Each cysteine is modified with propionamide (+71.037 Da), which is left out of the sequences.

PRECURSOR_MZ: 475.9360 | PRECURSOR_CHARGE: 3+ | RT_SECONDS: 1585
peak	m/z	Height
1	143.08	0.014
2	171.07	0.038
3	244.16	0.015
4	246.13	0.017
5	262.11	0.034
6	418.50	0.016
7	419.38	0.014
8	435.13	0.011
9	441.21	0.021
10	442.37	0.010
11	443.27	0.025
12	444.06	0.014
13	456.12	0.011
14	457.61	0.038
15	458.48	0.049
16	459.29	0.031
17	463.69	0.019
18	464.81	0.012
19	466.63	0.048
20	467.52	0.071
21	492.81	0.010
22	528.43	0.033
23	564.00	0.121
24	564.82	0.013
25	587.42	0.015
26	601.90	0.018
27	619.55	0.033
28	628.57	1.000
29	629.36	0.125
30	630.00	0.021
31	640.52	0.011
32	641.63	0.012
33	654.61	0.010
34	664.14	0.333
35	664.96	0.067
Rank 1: VAEAAVIGKPDEVK [99%]
Intensity explained: 65%
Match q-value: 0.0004
Assigned peaks:
- 171.07: b2
- 528.43: y10^2
- 564.00: y11^2
- 628.57: y12^2
- 664.14: y13^2

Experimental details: Conditions of this sample: run type: fraction series; organism: Methanosaeta and Candidatus Velamenicoccus archaeovorus (enrichment culture); material: cells; medium: methanogenic medium with limonene as carbon source; fraction: gel slice 01. Digest: trypsin. Recorded with CID fragmentation (instrument: LTQ Orbitrap Velos). Low-resolution MS/MS; allow 0.5 m/z on fragment masses.